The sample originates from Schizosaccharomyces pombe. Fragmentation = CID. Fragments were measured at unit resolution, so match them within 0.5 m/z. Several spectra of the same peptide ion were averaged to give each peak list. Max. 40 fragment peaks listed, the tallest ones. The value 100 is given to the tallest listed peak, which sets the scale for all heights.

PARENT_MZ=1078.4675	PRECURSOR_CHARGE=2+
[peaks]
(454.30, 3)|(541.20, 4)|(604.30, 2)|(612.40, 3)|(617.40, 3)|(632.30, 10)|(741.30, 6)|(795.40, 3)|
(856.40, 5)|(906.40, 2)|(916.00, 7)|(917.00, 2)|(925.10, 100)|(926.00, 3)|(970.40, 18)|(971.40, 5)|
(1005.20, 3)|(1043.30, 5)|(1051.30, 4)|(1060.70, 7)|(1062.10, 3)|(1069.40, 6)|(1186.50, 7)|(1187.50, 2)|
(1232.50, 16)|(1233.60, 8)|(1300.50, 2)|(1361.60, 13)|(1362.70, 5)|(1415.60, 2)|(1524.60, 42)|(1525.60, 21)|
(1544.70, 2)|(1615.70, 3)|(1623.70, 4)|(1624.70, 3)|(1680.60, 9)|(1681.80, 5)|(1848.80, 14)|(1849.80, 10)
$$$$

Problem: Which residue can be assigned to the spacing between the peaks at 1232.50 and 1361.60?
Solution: Observed difference: 129.10. Matching residue: glutamate (E). Residue mass: 129.04.

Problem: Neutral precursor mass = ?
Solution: 2154.920 Da, obtained as 2 × (m/z − 1.00728).

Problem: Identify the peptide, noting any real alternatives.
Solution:
1. FC[Carbamidomethyl]PAGVYEYVNDEASSYGK: 99%

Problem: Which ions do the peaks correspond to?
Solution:
  454.30 y4
  541.20 y5
  612.40 y6
  741.30 y7
  856.40 y8
  970.40 y9
  1232.50 y11
  1361.60 y12
  1524.60 y13
  1623.70 y14
  1680.60 y15
  1848.80 y17
  925.10 y17++
  632.30 b6
  795.40 b7
  1186.50 b10
  1300.50 b11
  1415.60 b12
  1544.70 b13
  1615.70 b14
  1051.30 y10-H2O
  916.00 y17-H2O++
  906.40 b8-H2O
  604.30 a6
  971.40 y9 M+1
  1187.50 b10 M+1
  1233.60 y11 M+1
  1362.70 y12 M+1
  1525.60 y13 M+1
  1624.70 y14 M+1
  1849.80 y17 M+1

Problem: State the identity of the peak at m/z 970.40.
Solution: The peak at m/z 970.40 is y9: the last 9 residues (NDEASSYGK), charge 1+.